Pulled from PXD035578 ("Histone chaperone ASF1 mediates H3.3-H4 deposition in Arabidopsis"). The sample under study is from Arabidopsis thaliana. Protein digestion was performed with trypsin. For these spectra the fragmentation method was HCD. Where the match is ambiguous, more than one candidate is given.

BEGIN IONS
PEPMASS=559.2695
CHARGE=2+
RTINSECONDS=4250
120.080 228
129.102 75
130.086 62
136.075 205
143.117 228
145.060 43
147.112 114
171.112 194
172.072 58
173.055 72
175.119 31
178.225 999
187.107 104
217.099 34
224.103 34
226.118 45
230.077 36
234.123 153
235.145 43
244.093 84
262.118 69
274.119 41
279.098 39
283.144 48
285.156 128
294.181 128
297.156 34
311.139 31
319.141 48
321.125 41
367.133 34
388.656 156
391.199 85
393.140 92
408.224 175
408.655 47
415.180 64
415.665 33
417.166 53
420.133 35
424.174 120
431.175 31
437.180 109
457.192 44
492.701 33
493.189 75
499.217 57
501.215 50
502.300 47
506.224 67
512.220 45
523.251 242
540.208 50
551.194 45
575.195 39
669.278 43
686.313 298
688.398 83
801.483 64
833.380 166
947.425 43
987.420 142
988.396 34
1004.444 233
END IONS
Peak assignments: 120.080 = imm. F, 129.102 = y1-H2O, 130.086 = y1-NH3, 136.075 = imm. Y, 143.117 = a2, 147.112 = y1, 171.112 = b2, 172.072 = int(GN), 230.077 = int(DN), 234.123 = int(NF-CO), 262.118 = int(NF), 279.098 = int(YD), 283.144 = int(FY-CO), 285.156 = b3, 294.181 = y2, 311.139 = int(FY), 319.141 = int(GNF), 391.199 = y3-NH3, 393.140 = int(YDN), 408.224 = y3, 506.224 = y4-NH3, 523.251 = y4, 540.208 = int(NFYD), 686.313 = y5, 833.380 = y6, 947.425 = y7, 987.420 = y8-NH3, 1004.444 = y8
Proposed sequence: LGNFYDNFK
Confidence: near certain
Modified residues: none; Formula: C53H72N12O15; Precursor error: +0.4 ppm; Bonds covered: 8 of 8; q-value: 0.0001; Precursor neutral mass: 1116.524 Da; Residues the ladder does not order: none